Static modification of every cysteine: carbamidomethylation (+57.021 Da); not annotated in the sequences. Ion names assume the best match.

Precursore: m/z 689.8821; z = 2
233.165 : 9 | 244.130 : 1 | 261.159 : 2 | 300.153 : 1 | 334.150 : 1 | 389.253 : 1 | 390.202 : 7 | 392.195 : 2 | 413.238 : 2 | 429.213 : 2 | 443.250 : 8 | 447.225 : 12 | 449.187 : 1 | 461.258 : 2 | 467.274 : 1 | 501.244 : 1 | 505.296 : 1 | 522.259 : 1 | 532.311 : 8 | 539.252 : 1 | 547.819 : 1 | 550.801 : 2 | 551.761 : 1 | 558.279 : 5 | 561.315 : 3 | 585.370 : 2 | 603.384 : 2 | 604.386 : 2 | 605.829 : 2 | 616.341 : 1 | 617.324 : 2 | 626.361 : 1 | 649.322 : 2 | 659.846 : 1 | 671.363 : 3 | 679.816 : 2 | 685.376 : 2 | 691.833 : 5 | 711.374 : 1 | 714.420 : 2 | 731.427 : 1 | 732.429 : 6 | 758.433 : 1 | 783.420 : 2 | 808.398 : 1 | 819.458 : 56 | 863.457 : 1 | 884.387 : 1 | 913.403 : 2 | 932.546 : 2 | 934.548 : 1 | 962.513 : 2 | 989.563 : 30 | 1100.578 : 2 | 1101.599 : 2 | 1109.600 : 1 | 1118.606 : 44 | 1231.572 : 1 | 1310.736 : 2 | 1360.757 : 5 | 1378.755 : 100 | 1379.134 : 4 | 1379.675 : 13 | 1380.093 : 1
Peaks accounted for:
389.253 → y3
603.384 → y4
732.429 → y5
819.458 → y6
932.546 → y7
989.563 → y8
1118.606 → y9
261.159 → b2
390.202 → b3
447.225 → b4
585.370 → y4-H2O
714.420 → y5-H2O
550.801 → y9-H2O++
429.213 → b4-H2O
233.165 → a2
1378.755 → precursor
300.153 → internal IEG
413.238 → internal IEGI
Proposed sequence: FIEGISEK[hydroxyisobutyryl]TLR (0.90)
Modified residues: hydroxyisobutyrylation on K8 | Molecular formula: C62H103N15O20 | Precursor error: -0.5 ppm | Intensity explained: 72% | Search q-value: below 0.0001 | Protein match: RNA cytidine acetyltransferase (Nat10, Q8K224) | Measured neutral mass: 1377.750 Da | Residues whose order the peaks leave open: F1-I2, T9-R11

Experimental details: The biological material was derived from Mus musculus. Sample conditions: material: kidney. Peptides were generated by digestion with trypsin. The spectra were recorded on timsTOF Pro. These are deconvoluted peaks, so an ion of higher charge, the precursor included, can appear at its 1+ m/z.